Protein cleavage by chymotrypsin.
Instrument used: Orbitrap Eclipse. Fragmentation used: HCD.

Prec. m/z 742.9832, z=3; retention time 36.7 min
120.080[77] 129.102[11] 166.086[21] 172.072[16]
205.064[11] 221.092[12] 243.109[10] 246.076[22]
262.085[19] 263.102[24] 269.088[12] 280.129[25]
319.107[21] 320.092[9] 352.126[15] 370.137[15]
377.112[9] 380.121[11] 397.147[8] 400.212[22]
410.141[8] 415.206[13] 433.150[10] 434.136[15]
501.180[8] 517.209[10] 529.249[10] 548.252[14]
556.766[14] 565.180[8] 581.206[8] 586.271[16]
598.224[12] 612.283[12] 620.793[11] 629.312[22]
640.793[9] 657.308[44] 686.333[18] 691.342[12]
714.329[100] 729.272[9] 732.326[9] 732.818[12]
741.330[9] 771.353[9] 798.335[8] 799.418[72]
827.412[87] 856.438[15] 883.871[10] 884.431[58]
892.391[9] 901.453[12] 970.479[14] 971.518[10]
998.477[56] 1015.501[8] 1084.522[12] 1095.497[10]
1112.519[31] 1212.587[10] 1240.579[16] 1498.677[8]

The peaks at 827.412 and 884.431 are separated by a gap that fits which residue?
The gap comes to 57.019. The residue that fits is glycine (G), residue mass 57.021.

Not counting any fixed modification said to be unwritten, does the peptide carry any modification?
Yes, report oxidation on M22.

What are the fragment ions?
m/z 714.33: b_9+
m/z 827.41: b_10+
m/z 120.08: imm. F
m/z 799.42: a_10+
m/z 884.43: b_11+
m/z 998.48: b_12+
m/z 657.31: b_8+
m/z 1112.52: b_13+
m/z 280.13: y_2+
m/z 263.10: y_2-NH3+
m/z 629.31: a_8+
m/z 319.11: internal-GM[+15.9949]N
m/z 166.09: y_1+
m/z 262.09: internal-M[+15.9949]N
m/z 686.33: a_9+
m/z 172.07: b_2+
m/z 586.27: b_7+
m/z 1240.58: b_14+
m/z 856.44: a_11+
m/z 556.77: b_13++
m/z 970.48: a_12+
m/z 548.25: b_13-NH3++
m/z 415.21: b_4+
m/z 598.22: y_6+
m/z 1084.52: a_13+
m/z 612.28: b_14-NH3++
m/z 205.06: internal-GM[+15.9949]
m/z 620.79: b_14++
m/z 1212.59: a_14+
m/z 243.11: internal-NQ
m/z 529.25: b_6+
m/z 1095.50: b_13-NH3+
m/z 741.33: b_17-NH3++
m/z 729.27: y_7+
m/z 640.79: b_15-NH3++
m/z 581.21: y_6-NH3+
m/z 410.14: y_3-NH3+
m/z 1498.68: b_17+

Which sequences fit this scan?
GNSRGGGAGLGNNQGSNMGGGM[+15.9949]NF [good]; or GNSRGGGAGLGNNQGSNM[+15.9949]GGGMNF [speculative]
Too few site-determining ions to place the modification firmly.

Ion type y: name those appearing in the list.
y1, y2, y6 and y7.

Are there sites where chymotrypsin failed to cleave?
1, C-terminal to L10.

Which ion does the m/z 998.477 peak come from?
You are looking at b_12+ at m/z 998.477, which corresponds to the first 12 residues (GNSRGGGAGLGN), charge 1+.

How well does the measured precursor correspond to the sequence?
Using the theoretical m/z of 742.9836, one obtains an error of -0.6 ppm.